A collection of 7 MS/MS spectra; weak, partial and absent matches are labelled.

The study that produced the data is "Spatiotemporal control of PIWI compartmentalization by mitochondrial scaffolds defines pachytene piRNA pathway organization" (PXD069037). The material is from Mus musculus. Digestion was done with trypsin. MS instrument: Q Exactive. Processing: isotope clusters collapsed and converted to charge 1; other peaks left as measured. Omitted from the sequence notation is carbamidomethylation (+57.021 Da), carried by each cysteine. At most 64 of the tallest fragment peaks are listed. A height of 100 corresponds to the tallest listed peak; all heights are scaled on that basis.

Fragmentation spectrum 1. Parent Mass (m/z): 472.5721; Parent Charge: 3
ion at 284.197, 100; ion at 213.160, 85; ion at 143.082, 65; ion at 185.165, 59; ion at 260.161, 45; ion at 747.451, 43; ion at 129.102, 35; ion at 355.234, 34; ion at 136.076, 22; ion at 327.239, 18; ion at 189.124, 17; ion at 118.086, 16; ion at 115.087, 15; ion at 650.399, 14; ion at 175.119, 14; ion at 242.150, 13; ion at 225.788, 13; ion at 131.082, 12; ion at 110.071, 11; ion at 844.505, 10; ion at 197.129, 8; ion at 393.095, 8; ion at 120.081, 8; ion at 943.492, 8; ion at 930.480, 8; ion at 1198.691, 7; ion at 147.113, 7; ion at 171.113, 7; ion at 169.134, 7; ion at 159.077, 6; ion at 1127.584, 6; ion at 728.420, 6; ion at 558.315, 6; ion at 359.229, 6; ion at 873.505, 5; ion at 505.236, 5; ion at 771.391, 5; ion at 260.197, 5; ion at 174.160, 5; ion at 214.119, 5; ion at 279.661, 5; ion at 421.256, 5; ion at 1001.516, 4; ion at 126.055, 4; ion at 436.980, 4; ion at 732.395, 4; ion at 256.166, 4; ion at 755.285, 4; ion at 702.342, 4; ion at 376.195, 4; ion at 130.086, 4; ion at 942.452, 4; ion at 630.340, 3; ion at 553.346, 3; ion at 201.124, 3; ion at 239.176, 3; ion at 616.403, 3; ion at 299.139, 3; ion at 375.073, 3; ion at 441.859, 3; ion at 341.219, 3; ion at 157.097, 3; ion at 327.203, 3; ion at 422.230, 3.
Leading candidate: SAQQASDGLHFVR
Confidence: fairly high, 90%
Share of listed intensity explained: 10%
Peak identities: 175.119 -> y1, 421.256 -> y3, 558.315 -> y4, 279.661 -> y4(2+), 728.420 -> y6, 422.230 -> y7(2+), 930.480 -> y8, 1001.516 -> y9, 159.077 -> b2, 131.082 -> a2, 110.071 -> Imm-H, 120.081 -> Imm-F

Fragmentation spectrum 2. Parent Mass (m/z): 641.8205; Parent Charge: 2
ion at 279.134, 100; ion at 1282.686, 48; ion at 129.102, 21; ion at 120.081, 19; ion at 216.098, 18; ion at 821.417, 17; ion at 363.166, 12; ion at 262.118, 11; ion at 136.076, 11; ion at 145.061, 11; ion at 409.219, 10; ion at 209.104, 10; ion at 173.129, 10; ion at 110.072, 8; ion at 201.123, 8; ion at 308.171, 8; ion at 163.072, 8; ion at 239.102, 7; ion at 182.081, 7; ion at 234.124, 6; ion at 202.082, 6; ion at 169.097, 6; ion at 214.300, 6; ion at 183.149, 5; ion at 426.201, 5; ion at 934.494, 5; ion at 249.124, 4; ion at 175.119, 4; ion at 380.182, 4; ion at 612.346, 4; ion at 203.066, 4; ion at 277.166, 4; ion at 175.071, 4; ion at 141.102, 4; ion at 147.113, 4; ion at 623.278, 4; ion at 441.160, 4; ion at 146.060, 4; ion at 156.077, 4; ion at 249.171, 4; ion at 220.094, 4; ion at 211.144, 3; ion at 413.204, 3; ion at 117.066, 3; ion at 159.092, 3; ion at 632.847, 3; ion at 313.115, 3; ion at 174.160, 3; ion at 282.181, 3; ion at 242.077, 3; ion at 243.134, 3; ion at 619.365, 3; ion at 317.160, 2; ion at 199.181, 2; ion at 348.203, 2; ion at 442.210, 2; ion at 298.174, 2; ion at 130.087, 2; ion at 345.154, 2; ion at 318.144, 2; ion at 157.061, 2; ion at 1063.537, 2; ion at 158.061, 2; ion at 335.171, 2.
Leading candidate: AHVTPLSDLEGSG
Confidence: fairly high, 90%
Share of listed intensity explained: 18%
Peak identities: 163.072 -> y2, 220.094 -> y3, 209.104 -> b2, 308.171 -> b3, 409.219 -> b4, 619.365 -> b6, 821.417 -> b8, 934.494 -> b9, 1063.537 -> b10, 145.061 -> y2-H2O, 202.082 -> y3-H2O, 110.072 -> Imm-H

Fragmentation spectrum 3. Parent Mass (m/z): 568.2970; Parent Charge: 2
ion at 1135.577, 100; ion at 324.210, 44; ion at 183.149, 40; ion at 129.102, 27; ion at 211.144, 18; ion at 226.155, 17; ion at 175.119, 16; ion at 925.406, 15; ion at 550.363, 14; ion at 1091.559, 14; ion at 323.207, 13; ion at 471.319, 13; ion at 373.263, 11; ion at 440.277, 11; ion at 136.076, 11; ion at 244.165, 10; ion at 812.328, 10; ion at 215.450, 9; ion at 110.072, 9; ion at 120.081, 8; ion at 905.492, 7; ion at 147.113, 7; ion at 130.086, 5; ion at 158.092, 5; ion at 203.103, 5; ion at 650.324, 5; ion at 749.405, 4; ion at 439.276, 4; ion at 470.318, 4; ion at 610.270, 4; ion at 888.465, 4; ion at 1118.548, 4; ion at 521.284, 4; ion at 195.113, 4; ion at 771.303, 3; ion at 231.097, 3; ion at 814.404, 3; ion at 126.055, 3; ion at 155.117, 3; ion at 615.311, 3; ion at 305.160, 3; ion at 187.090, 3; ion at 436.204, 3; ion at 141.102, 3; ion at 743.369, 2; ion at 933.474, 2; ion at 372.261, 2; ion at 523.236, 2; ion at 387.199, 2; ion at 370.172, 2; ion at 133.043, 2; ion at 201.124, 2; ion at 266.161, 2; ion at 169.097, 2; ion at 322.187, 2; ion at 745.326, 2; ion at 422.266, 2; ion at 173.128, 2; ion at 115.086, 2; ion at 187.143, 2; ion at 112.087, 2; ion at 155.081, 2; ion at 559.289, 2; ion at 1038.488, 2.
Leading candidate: TERVEQAFR
Confidence: fairly high, 90%
Share of listed intensity explained: 14%
Peak identities: 175.119 -> y1, 322.187 -> y2, 521.284 -> y4, 650.324 -> y5, 905.492 -> y7, 231.097 -> b2, 387.199 -> b3, 615.311 -> b5, 743.369 -> b6, 814.404 -> b7, 158.092 -> y1-NH3, 305.160 -> y2-NH3, 888.465 -> y7-NH3, 370.172 -> b3-NH3, 203.103 -> a2, 559.289 -> parent-H2O(2+), 112.087 -> Imm-R-NH3, 120.081 -> Imm-F

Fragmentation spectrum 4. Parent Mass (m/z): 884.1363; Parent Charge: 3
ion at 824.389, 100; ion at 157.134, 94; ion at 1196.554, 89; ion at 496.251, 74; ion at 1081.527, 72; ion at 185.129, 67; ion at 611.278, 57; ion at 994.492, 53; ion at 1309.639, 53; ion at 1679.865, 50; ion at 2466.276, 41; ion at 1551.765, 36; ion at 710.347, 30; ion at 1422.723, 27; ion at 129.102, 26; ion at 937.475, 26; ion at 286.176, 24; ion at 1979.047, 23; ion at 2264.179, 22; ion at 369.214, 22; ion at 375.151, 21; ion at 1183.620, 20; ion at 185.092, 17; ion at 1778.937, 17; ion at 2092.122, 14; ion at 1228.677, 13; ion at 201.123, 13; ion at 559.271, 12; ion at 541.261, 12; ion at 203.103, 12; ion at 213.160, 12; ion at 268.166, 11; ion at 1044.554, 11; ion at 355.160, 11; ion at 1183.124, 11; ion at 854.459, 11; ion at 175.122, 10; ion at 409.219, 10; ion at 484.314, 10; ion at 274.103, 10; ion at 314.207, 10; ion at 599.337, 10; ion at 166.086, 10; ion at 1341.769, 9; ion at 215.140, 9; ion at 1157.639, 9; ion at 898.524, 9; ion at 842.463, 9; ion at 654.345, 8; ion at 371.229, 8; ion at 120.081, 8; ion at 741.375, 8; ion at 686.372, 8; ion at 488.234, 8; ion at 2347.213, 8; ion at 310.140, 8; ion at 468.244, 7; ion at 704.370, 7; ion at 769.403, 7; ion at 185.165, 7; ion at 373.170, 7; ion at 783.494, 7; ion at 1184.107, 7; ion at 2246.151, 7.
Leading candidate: ALTTGDISLVKELLDSGINVDSSFR
Confidence: high, 99%
Share of listed intensity explained: 88%
Peak identities: 409.219 -> y3, 496.251 -> y4, 611.278 -> y5, 710.347 -> y6, 824.389 -> y7, 937.475 -> y8, 994.492 -> y9, 1081.527 -> y10, 1196.554 -> y11, 1309.639 -> y12, 1422.723 -> y13, 1551.765 -> y14, 1679.865 -> y15, 1778.937 -> y16, 1979.047 -> y18, 2092.122 -> y19, 2264.179 -> y21, 1183.124 -> y22(2+), 2466.276 -> y23, 185.129 -> b2, 286.176 -> b3, 559.271 -> b6, 1228.677 -> b12, 1341.769 -> b13, 2246.151 -> y21-H2O, 2347.213 -> y22-H2O, 268.166 -> b3-H2O, 369.214 -> b4-H2O, 654.345 -> b7-H2O, 741.375 -> b8-H2O, 854.459 -> b9-H2O, 157.134 -> a2, 185.092 -> int. TT-H2O, 185.165 -> int. LV-CO, 201.123 -> int. IS, 203.103 -> int. TT, 213.160 -> int. LV, 215.140 -> int. LT, 274.103 -> int. TGD, 314.207 -> int. ISL, 371.229 -> int. KEL, 373.170 -> int. GDIS, 375.151 -> int. TTGD, 484.314 -> int. KELL, 120.081 -> Imm-F, 1183.620 -> y22(2+) M+1

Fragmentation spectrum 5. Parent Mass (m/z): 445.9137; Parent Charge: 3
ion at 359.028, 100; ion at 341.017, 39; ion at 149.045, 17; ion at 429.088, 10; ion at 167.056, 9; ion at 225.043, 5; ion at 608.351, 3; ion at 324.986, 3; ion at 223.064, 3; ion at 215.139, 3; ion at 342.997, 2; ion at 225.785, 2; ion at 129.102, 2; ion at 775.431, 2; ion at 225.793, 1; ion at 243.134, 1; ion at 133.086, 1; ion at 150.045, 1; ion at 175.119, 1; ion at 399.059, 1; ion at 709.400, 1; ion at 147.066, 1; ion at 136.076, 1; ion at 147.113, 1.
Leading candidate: IELGDVTPHNIK
Confidence: fairly high, 90%
Share of listed intensity explained: 6%
Peak identities: 147.113 -> y1, 608.351 -> y5, 709.400 -> y6, 243.134 -> b2, 129.102 -> y1-H2O, 215.139 -> a2

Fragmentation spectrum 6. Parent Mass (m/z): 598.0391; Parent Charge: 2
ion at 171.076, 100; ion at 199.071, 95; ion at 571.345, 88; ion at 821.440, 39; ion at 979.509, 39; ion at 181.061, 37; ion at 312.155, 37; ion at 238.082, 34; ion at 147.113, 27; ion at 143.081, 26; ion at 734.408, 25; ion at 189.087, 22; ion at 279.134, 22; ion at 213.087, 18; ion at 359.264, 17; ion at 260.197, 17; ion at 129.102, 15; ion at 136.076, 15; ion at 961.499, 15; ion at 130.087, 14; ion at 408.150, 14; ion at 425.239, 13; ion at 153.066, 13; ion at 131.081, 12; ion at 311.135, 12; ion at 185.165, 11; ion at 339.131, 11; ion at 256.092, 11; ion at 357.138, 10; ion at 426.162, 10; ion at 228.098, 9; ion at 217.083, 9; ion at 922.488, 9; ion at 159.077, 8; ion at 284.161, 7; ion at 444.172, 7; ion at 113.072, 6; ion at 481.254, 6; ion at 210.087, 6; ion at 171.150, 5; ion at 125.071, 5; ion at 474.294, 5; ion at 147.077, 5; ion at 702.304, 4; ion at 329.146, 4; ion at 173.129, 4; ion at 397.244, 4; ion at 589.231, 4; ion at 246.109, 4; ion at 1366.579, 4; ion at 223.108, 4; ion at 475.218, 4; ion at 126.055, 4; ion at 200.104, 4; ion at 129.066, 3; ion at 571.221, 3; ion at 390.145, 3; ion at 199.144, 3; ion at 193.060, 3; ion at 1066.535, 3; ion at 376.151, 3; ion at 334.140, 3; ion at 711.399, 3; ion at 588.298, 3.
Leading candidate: no confident match

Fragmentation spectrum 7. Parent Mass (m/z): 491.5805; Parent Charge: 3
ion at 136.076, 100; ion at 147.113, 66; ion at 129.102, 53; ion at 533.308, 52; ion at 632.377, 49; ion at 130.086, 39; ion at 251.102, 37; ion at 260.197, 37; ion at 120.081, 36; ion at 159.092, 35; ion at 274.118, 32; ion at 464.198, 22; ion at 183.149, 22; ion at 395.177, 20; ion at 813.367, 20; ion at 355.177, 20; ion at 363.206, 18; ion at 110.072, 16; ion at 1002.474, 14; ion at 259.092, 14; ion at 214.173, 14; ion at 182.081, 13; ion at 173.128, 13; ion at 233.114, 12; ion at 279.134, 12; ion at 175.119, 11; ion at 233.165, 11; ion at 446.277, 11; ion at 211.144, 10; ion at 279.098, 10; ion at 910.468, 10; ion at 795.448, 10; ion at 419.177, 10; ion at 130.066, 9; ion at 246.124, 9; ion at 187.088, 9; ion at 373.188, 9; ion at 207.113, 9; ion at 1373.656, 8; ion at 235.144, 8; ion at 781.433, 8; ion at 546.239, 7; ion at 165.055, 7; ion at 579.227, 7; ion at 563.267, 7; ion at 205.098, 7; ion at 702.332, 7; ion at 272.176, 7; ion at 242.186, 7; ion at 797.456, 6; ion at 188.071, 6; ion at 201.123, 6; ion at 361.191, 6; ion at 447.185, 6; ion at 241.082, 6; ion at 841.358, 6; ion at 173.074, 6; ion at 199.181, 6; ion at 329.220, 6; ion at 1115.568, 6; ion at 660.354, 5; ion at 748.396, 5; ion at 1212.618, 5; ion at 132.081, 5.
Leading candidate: not identified